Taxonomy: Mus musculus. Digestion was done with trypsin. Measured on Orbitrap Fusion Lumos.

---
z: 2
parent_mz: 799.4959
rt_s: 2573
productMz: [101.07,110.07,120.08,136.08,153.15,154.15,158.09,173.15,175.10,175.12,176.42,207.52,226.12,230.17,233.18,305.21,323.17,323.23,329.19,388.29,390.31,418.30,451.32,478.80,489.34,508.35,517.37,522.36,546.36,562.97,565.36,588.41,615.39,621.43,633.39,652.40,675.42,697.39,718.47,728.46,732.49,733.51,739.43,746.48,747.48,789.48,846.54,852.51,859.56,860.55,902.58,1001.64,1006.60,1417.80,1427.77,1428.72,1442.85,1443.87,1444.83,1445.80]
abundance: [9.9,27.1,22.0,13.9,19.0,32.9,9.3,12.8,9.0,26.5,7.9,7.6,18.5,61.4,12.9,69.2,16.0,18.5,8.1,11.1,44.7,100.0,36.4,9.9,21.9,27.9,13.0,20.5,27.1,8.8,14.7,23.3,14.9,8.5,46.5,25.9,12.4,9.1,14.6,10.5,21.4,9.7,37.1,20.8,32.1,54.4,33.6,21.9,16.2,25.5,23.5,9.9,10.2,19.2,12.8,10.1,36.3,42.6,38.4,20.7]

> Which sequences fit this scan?
#1 (tmtpro)-IQSILSSGGK(tmtpro) [99%]

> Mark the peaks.
- immonium Q, 101.07
- whole tag, 305.21
- QSI internal, 329.19
- a1, 390.31
- b1, 418.30
- y1, 451.32
- y2, 508.35
- b2, 546.36
- y3, 565.36
- b3-H2O, 615.39
- b3, 633.39
- y4, 652.40
- b4-H2O, 728.46
- y5, 739.43
- b4, 746.48
- y6, 852.51
- b5, 859.56
Further peaks fit a co-eluting peptide: (tmtpro)-IAVSNIVTQPPQPGAIGK(tmtpro) [z=3] - b2 489.34, b3 588.41, b5 789.48, y6 846.54, b7 1001.64